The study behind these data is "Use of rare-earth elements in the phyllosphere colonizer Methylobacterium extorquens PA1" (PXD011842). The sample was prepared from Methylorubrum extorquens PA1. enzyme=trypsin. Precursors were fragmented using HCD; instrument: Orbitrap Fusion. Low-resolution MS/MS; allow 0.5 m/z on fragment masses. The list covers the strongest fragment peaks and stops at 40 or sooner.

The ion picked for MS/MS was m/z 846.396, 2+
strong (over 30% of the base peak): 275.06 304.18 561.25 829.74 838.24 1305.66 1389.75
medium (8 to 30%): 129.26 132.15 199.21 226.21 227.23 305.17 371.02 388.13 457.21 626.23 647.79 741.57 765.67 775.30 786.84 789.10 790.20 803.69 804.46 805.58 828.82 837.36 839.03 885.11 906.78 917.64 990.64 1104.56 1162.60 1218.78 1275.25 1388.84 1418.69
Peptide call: NC[Carbamidomethyl]LSNWLKDAADER, 99%
Formula: C70H110N22O25S; Calculated mass: 1690.7733 Da; Explained intensity: 46%; Backbone bonds with an ion: 6 of 13; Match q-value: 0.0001; Observed mass: 1690.777 Da
Labelled peaks:
275.06 → b(2)
304.18 → y(2)
371.02 → b(3)-NH3
388.13 → b(3)
457.21 → b(4)-H2O
561.25 → y(5)
775.30 → b(6)
804.46 → y(7)
805.58 → y(7) iso1
837.36 → prec-H2O++
838.24 → prec-NH3++
917.64 → y(8)